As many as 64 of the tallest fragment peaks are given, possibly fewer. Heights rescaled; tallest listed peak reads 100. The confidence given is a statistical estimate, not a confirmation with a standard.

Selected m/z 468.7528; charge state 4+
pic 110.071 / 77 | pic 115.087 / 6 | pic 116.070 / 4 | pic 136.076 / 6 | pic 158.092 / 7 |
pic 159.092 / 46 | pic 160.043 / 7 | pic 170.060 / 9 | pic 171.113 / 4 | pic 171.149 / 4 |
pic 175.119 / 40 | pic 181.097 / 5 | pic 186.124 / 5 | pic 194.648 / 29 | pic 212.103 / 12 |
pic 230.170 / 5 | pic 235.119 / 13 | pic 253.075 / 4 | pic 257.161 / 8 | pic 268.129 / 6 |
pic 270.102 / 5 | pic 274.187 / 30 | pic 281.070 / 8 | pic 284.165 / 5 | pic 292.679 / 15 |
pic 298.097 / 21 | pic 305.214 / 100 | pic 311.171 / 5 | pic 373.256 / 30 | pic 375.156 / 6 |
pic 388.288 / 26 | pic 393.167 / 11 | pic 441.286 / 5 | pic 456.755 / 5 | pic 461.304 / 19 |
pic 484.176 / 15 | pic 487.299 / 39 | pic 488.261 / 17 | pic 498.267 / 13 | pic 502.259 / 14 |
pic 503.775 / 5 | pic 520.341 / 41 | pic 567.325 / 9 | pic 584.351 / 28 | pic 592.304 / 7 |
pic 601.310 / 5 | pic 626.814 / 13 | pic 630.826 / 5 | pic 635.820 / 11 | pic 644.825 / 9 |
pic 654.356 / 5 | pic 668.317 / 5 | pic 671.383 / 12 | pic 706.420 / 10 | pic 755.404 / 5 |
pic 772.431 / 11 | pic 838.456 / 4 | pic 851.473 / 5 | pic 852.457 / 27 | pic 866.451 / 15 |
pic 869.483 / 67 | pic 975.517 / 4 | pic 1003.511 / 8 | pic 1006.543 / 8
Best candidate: SK[TMTpro]WC[Carbamidomethyl]HPTSPNVVR
Confidence: very strong
Alternatives: none
Molecular formula: C76[13C]7H131N23[15N]2O22S; Mass error: +1.3 ppm; Share of listed intensity explained: 78%; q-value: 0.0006; Protein: Translation initiation factor eIF2B subunit epsilon (Eif2b5, Q8CHW4); Location: 105-117; Protein's organism: Mus musculus; Neutral mass: 1870.982 Da; Order not shown by the fragments: S1-K2
Peak assignments: 110.07 (immonium H) | 158.09 (y1-NH3) | 159.09 (immonium W) | 175.12 (y1) | 212.10 (internal PN) | 235.12 (internal HP) | 257.16 (y2-NH3) | 270.10 (internal C[Carbamidomethyl]H-CO) | 274.19 (y2) | 284.17 (y5-NH3 2+) | 292.68 (y5 2+) | 298.10 (internal C[Carbamidomethyl]H) | 305.21 (cleaved tag) | 311.17 (internal PNV) | 373.26 (y3) | 484.18 (internal WC[Carbamidomethyl]H) | 487.30 (y4) | 502.26 (b5 2+) | 503.78 (y9 2+) | 520.34 (b2) | 567.33 (y5-NH3) | 584.35 (y5) | 592.30 (b7-H2O 2+) | 601.31 (b7 2+) | 635.82 (b8-H2O 2+) | 644.83 (b8 2+) | 654.36 (y6-NH3) | 668.32 (y11-NH3 2+) | 671.38 (y6) | 706.42 (b3) | 755.40 (y7-NH3) | 772.43 (y7) | 838.46 (a4) | 851.47 (y8-H2O) | 852.46 (y8-NH3) | 866.45 (b4) | 869.48 (y8) | 975.52 (a5) | 1003.51 (b5) | 1006.54 (y9)

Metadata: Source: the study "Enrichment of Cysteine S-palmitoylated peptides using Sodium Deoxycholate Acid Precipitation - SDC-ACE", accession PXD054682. Species listed for the study: Acyrthosiphon pisum and Mus musculus. Recorded for this sample: material: tissue membrane protein fraction (pooled TMT mix of six tissues); tmt channels: kidney, heart, brain, liver, brown adipose tissue, white adipose tissue (2 replicates each), tissue mixture; extract: SDC-ACE enriched de-palmitoylated peptides; method: TMTpro labelling, high pH RP fractionation, Orbitrap Exploris 480, HCD; fraction: high pH fraction 04. The sample was digested using trypsin. The fragmentation method was HCD.